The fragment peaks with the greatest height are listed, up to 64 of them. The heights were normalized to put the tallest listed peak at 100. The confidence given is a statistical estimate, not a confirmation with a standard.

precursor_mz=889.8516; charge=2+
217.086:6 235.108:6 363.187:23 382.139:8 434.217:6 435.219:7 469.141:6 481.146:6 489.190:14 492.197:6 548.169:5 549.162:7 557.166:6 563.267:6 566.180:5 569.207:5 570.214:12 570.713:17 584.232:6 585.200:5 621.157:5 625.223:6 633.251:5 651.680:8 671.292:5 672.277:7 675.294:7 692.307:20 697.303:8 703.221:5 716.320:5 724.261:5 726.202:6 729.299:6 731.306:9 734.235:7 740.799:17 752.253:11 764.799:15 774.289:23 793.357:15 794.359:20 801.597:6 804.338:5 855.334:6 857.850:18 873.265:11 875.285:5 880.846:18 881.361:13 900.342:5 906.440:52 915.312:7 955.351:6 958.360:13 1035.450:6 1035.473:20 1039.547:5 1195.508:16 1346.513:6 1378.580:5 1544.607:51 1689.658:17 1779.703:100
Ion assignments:
b2 235.11
y3 363.19
y4 434.22
y5 563.27
y6-NH3 675.29
y6 692.31
y12²⁺ 729.30
y7 793.36
b7 873.27
p-H2O²⁺ 880.85
y8 906.44
y9 1035.47
y10 1195.51
y13 1544.61
y14-H2O 1689.66
Possible sequences: {"AYSDM[+15.9949]C[+57.0215]ELTEEASEK": 0.99}
PTMs: oxidation on M5 and carbamidomethylation on C6
Elemental formula: C71H111N17O32S2
Intensity explained: 36%
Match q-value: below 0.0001
From protein: Regulator of microtubule dynamics protein 3 (RMDN3, Q1JQC5)
Position in protein: 284-298
Protein's organism: Bos taurus

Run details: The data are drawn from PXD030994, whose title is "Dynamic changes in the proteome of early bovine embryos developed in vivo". Biological source: Bos taurus. The sample: strain: Holstein (donor dams); material: pooled embryos; setting: developed in vivo; time: 8-12 cell stage. The digestion used trypsin. Acquired on timsTOF Pro.